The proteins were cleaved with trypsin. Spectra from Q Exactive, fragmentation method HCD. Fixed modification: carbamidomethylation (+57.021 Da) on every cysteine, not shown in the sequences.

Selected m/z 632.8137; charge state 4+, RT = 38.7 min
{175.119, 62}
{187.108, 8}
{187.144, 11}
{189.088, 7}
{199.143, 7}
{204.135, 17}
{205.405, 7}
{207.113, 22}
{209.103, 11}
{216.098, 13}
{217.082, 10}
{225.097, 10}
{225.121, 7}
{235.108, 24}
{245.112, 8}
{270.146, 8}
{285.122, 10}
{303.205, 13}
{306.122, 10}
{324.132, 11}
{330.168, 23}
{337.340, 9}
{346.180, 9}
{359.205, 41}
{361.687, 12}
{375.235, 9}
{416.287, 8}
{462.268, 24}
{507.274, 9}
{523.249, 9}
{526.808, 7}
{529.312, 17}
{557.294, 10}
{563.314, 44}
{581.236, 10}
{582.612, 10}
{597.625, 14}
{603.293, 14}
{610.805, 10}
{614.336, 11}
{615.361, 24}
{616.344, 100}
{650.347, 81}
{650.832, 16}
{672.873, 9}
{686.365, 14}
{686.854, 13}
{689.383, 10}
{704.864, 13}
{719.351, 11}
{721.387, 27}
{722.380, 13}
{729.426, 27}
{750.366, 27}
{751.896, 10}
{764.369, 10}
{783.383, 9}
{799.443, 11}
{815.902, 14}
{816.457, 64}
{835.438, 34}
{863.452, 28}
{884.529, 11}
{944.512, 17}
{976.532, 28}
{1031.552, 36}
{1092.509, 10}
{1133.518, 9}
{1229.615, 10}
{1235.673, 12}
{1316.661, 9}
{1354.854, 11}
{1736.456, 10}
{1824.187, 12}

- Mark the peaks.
  650.35 y6, 175.12 y1, 563.31 y5, 835.44 y8, 863.45 b7, 976.53 b8, 721.39 y7, 750.37 b6, 462.27 y4, 686.37 b6-CH4SO, 603.29 b5, 799.44 b7-CH4SO, 324.13 int HAD, 557.29 b9^2+, 783.38 b13^2+, 375.24 y3

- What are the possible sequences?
  AM[+15.9949]DRIFILHADHEQNASTSTVR
Chance of being right: 0.99

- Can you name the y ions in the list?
  y1, y3, y4, y5, y6, y7 and y8.

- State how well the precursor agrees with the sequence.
  Calculation gives m/z 632.8132, hence an error of +0.8 ppm.

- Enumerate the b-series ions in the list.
  b5, b6, b7, b8, b9 and b13.

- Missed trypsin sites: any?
  1, C-terminal to R4.